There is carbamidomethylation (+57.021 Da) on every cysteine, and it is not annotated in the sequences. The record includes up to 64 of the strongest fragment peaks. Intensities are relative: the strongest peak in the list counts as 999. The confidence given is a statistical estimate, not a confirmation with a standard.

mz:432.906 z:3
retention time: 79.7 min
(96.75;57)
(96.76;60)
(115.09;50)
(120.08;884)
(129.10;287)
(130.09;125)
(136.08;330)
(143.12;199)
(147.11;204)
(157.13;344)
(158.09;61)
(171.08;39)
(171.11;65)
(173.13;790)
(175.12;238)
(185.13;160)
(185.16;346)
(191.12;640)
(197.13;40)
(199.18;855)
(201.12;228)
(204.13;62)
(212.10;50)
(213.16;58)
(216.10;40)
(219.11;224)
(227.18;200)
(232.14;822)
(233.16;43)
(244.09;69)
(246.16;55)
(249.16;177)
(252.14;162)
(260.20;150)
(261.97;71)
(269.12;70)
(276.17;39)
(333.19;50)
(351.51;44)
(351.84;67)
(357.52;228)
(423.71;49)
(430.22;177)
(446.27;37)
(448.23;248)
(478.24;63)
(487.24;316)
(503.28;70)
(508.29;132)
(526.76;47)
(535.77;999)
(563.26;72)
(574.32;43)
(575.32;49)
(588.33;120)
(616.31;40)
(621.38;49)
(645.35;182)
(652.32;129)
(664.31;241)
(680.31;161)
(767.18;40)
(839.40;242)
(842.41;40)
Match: IIPNGIADRDGR
Probability correct: 0.99
Next best: -
Modifications: none; Formula: C54H93N19O18; Monoisotopic mass: 1295.6946 Da; Matched intensity: 35%; Bond coverage: 6 of 11; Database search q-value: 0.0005; Precursor neutral mass: 1295.696 Da; Residues the ladder does not order: G5-D8, R9-D10
What each peak is:
y1-NH3: 158.09
y1: 175.12
a2: 199.18
b2: 227.18
y2: 232.14
y4++: 252.14
int PNG: 269.12
y10+++: 357.52
y8++: 430.22
y9-H2O++: 478.24
y9++: 487.24
y10-H2O++: 526.76
y10++: 535.77
y8-NH3: 842.41

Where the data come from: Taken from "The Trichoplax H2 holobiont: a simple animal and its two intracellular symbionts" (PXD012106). Source organism: Trichoplax sp. H2. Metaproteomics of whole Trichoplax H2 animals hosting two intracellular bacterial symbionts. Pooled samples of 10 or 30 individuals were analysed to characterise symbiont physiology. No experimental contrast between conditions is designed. Proteins were cut into peptides with trypsin. Measured on Q Exactive (HCD).